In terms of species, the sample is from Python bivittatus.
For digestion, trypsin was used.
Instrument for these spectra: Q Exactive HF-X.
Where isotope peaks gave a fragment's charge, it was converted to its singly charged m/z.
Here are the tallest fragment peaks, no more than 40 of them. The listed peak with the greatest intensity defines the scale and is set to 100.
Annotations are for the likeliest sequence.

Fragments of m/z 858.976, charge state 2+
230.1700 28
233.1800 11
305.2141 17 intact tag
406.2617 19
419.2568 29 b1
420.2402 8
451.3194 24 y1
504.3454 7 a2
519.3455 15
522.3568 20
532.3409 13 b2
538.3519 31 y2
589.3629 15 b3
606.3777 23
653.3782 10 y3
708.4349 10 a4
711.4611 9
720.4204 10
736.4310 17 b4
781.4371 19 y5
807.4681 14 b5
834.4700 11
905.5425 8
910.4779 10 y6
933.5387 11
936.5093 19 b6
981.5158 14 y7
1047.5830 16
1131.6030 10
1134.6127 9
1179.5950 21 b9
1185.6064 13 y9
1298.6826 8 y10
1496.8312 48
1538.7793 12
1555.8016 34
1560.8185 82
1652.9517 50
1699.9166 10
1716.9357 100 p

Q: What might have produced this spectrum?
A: (tmtpro)-NLGFAEGADSK(tmtpro), probability 99%

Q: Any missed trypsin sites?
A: It has none.

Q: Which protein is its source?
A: Complement factor I-like (LOC103056264, A0A9F2R709), residues 152 to 162.